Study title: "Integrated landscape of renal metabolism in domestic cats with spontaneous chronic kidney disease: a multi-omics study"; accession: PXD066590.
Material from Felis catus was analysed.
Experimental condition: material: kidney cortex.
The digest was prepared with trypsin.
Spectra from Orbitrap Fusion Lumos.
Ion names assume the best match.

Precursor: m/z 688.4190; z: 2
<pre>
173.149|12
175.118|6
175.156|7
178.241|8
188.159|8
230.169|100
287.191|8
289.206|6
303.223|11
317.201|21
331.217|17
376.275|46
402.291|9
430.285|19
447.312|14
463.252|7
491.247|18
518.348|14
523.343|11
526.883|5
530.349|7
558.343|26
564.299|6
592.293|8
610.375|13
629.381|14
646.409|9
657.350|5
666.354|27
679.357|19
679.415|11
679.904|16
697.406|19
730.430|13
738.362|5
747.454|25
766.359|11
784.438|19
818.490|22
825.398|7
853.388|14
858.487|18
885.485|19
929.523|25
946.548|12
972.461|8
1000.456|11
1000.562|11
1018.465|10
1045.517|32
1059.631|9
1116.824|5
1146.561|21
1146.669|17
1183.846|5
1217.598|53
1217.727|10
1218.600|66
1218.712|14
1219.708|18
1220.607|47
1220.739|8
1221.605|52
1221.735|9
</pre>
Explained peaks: 376.275 is y(1) +K(+229.16); 447.312 is y(2) +A; 518.348 is y(3) +A; 646.409 is y(4) +Q; 747.454 is y(5) +T; 818.490 is y(6) +A; 946.548 is y(7) +Q; 1059.631 is y(8) +L; 317.201 is b(1) +(+229.16)-S; 430.285 is b(2) +L; 558.343 is b(3) +Q; 629.381 is b(4) +A; 730.430 is b(5) +T; 858.487 is b(6) +Q; 929.523 is b(7) +A; 1000.562 is b(8) +A; 289.206 is a(1); 402.291 is a(2); 530.349 is a(3); 679.415 is prec-H2O++; 679.904 is prec-NH3++; 230.169 is intact tag
Suggested sequence: (+229.16)-SLQATQAAK(+229.16) - high
Theoretical neutral mass: 1374.8237 Da; Intensity explained: 40%; Cleavages seen: 8 of 8; Protein match: Plasmalemma vesicle associated protein (PLVAP, A0ABI8A7S7); Position in protein: 313-321; Precursor neutral mass: 1374.823 Da; Residues whose order the peaks leave open: none